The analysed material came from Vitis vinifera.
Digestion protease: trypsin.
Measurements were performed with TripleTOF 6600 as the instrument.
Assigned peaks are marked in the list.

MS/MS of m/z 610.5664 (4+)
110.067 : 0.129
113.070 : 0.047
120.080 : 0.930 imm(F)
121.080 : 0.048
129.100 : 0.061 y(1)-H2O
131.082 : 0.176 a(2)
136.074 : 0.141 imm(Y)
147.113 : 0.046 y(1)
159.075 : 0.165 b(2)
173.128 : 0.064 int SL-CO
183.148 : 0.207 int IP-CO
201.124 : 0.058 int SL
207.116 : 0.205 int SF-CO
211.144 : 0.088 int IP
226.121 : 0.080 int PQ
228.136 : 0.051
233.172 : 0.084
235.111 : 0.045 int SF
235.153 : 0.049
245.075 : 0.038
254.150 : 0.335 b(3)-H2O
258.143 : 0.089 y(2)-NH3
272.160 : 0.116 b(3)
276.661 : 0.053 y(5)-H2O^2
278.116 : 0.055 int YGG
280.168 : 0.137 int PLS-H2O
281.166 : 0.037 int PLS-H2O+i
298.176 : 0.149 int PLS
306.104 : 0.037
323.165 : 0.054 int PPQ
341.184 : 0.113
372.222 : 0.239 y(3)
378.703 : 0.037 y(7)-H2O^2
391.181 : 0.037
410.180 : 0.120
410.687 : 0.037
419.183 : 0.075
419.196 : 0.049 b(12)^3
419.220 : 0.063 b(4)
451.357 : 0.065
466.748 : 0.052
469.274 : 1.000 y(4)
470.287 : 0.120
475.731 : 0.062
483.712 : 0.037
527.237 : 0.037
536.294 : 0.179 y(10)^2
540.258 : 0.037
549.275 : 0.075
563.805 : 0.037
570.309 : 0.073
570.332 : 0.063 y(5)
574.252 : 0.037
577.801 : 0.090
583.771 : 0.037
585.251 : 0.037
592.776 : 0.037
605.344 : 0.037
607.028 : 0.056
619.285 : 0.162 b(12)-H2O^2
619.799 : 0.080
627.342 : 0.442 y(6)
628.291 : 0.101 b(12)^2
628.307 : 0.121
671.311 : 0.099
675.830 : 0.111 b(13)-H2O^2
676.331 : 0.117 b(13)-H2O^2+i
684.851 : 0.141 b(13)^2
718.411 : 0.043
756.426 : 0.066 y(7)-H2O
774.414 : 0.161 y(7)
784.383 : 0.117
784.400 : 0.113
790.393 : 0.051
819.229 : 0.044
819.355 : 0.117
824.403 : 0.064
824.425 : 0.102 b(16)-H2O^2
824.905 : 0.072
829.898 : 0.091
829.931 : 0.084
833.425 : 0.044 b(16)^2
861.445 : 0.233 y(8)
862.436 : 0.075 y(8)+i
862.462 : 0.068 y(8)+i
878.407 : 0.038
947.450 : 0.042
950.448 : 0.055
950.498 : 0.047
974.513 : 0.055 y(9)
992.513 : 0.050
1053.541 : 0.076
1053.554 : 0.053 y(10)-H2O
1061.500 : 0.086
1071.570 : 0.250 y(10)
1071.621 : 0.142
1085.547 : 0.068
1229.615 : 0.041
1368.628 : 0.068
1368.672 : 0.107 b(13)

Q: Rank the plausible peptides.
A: ASLFPHSYGGHTIPLSFGTPPQK (99%)

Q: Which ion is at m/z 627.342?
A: m/z 627.342 = y(6); the last 6 residues (GTPPQK), charge 1+.

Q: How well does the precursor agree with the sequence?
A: Since the calculated m/z is 610.5668, the error works out to -0.7 ppm.

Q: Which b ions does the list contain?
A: b2, b3, b4, b12, b13 and b16.